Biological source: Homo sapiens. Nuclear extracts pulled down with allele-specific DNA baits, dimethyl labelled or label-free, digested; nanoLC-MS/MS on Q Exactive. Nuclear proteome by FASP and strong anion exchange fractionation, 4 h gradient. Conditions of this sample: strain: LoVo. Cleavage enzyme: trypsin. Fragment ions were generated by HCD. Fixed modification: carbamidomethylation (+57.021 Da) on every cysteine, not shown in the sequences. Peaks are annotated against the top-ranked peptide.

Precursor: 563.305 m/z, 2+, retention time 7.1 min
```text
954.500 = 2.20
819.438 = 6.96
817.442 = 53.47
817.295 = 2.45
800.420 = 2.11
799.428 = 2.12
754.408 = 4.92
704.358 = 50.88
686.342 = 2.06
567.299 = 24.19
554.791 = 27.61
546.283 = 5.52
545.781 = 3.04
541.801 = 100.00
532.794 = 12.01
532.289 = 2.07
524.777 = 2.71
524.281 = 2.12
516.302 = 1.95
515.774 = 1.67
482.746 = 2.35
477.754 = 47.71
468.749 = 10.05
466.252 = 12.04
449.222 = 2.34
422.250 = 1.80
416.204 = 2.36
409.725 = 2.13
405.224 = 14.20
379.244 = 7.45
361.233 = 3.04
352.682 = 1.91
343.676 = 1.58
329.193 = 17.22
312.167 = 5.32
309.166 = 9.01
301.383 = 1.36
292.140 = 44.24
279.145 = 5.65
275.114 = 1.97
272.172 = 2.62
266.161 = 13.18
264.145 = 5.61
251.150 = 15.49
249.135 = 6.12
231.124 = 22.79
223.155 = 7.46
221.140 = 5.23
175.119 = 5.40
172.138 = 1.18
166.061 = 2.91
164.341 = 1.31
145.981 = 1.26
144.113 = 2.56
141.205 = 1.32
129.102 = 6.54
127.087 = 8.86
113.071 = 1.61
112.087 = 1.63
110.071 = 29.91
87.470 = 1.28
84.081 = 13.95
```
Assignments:
175.119	y1 +R
272.172	y2 +P
329.193	y3 +G
466.252	y4 +H
567.299	y5 +T
704.358	y6 +H
352.682	y6^2
817.442	y7 +L
954.500	y8 +H
477.754	y8^2
309.166	b2 +(carb)-KH
422.250	b3 +L
312.167	y3-NH3
449.222	y4-NH3
686.342	y6-H2O
343.676	y6-H2O^2
799.428	y7-H2O
800.420	y7-NH3
468.749	y8-H2O^2
292.140	b2-NH3
405.224	b3-NH3
144.113	a1
554.791	precursor-NH3^2
223.155	internal HL-CO
251.150	internal HL
84.081	immonium K-NH3
110.071	immonium H
112.087	immonium R-NH3
Interpretation: (carb)-KHLHTHGPR - confident
Mods: carbamylation on the N-terminus | Protein match: Transcriptional repressor protein YY1 (YY1, P25490) | Location: 315-323 | Species: Homo sapiens | Order not fixed by the main ion series: none